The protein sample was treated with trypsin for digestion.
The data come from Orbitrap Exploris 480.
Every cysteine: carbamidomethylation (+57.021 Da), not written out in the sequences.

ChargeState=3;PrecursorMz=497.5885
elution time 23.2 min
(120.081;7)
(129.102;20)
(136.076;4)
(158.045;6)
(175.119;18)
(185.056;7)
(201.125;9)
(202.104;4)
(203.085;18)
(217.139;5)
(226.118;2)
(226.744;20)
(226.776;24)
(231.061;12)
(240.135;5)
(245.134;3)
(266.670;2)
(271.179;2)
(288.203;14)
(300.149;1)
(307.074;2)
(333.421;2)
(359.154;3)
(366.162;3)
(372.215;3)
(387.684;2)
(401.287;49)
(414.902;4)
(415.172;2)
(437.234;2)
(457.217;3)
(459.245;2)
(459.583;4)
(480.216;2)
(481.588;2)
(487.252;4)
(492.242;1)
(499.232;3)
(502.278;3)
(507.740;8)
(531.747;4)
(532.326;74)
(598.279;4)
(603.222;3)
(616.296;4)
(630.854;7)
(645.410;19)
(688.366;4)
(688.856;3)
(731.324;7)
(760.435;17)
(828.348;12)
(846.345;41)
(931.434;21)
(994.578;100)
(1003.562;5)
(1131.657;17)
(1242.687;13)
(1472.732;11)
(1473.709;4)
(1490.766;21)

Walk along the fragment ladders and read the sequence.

Given a precursor m/z of 497.5885 and a charge of 3+, the neutral mass equals 1489.744 Da.

Reading from the C-terminal end, the y series starts at water plus a proton (19.018):
y1 175.119: +156.101 = R
y2 288.203: +113.084 = L/I
y3 401.287: +113.084 = L/I
y4 532.326: +131.039 = M
y5 645.410: +113.084 = L/I
y6 760.435: +115.025 = D
y8 1003.562: +243.127 = possibly D + K, or R + S (order not shown)
y9 1131.657: +128.095 = K
Subtracting the last y ion from MH+: 359.09 = an unread stretch

From the N-terminus, the b series, with one proton (1.007) as its origin:
b2 231.061: +230.054 = maybe D + D
b(n) 603.222: +372.161 = maybe W + W
b(n) 731.324: +128.102 = K
b(n) 846.345: +115.021 = D

From b 231.061, y 1131.657 and the neutral mass: 129.04 = E
From b 603.222, y 1003.562 and the neutral mass: 115.03 = D

Sequence with mass gaps: [230.054]EKDKDLMLLR. L stands for leucine or isoleucine, which have the same mass.

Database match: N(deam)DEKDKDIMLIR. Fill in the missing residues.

230.054 Da is N(deam)D, whose residues add up to 230.054.
Peptide mass: 1489.745 Da (calculated).

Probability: 0.98
Peak labels: 532.33 = y4, 401.29 = y3, 846.35 = b7, 645.41 = y5, 175.12 = y1, 760.44 = y6, 1131.66 = y9, 288.20 = y2, 1242.69 = y10-H2O, 828.35 = b7-H2O, 231.06 = b2, 630.85 = y10^2, 731.32 = b6, 1003.56 = y8, 217.14 = internal IM-CO, 487.25 = internal KDKD, 688.37 = y11^2, 459.58 = y11^3 M+1, 603.22 = b5, 245.13 = internal IM, 502.28 = y8^2, 372.22 = y6-NH3^2, 359.15 = internal DKD, 366.16 = b6^2, 480.22 = b8^2, 271.18 = y2-NH3, 459.25 = y11^3, 266.67 = y4^2